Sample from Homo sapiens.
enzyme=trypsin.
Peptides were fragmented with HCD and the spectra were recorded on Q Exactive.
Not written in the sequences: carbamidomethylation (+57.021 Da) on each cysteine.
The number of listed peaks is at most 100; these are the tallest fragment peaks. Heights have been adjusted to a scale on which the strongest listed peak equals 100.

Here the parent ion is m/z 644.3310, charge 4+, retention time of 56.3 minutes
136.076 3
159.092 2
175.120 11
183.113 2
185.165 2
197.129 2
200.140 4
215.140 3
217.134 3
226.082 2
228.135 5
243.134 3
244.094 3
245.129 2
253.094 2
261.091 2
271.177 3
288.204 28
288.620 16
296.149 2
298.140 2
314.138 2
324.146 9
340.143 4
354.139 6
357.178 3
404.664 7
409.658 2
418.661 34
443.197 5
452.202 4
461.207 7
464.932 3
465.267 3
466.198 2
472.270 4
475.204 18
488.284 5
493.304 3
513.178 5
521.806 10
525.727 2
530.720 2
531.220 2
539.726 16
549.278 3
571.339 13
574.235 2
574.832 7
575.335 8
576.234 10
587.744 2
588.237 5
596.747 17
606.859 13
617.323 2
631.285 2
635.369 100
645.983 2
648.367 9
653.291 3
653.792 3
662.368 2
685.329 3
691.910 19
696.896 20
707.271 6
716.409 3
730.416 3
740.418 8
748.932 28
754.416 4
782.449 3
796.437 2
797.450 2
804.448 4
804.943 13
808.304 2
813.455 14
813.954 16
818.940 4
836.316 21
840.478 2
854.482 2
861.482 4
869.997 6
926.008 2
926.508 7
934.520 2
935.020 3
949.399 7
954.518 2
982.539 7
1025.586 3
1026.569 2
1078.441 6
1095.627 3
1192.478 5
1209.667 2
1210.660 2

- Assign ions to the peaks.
  175.120  y1
288.204  y2
488.284  y4
617.323  y5
730.416  y6
472.270  y8^2+
521.806  y9^2+
571.339  y10^2+
606.859  y11^2+
635.369  y12^2+
691.910  y13^2+
748.932  y14^2+
813.455  y15^2+
869.997  y16^2+
934.520  y17^2+
324.146  b2
461.207  b3
576.234  b4
288.620  b4^2+
707.271  b5
354.139  b5^2+
836.316  b6
418.661  b6^2+
949.399  b7
475.204  b7^2+
1078.441  b8
539.726  b8^2+
1192.478  b9
596.747  b9^2+
653.291  b10^2+
271.177  y2-NH3
926.508  y8-NH3
1025.586  y9-NH3
740.418  y14-NH3^2+
804.448  y15-H2O^2+
804.943  y15-NH3^2+
861.482  y16-NH3^2+
926.008  y17-NH3^2+
443.197  b3-H2O
409.658  b6-H2O^2+
466.198  b7-H2O^2+
530.720  b8-H2O^2+
587.744  b9-H2O^2+
588.237  b9-NH3^2+
296.149  a2
200.140  internal NL-CO
215.140  internal EL-CO
228.135  internal NL
243.134  internal EL
244.094  internal Q[Deamidated]N
253.094  internal HD
261.091  internal ME
357.178  internal LQ[Deamidated]N
513.178  internal HDME
159.092  imm(W)
531.220  b8-H2O^2+ M+1
653.792  b10^2+ M+1
813.954  y15^2+ M+1
935.020  y17^2+ M+1

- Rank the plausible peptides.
    HWHDMELQ[Deamidated]NLGAVVGRLEAELR 99%